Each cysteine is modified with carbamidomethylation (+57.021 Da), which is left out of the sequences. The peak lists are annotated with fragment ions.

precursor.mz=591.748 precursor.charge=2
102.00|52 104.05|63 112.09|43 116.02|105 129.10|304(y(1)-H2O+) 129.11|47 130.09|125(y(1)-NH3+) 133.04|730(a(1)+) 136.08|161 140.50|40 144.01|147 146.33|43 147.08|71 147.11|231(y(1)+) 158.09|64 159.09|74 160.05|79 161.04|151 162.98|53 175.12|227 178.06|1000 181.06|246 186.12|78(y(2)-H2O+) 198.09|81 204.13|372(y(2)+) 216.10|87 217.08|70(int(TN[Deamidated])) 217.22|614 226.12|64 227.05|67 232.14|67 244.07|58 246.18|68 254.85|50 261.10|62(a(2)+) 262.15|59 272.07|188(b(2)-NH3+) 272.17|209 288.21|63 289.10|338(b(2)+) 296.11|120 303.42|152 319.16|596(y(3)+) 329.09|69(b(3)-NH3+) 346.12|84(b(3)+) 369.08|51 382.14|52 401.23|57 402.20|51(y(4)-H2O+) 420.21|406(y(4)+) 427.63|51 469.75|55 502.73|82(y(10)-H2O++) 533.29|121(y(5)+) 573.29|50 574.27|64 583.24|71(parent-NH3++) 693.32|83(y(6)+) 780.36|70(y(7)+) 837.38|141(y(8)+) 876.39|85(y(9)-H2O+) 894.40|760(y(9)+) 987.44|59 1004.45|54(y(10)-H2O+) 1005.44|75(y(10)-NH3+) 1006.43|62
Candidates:
* CQGGSCITN[Deamidated]GK	high, 99%
Bond coverage: 9 of 10 | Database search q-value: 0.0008 | Order not fixed by the main ion series: C1-Q2

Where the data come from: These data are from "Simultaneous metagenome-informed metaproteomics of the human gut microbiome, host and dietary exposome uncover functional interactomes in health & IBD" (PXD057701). Organisms in this study: Homo sapiens and Mus musculus. The protein sample was treated with trypsin for digestion. The technique used to fragment the peptides was HCD.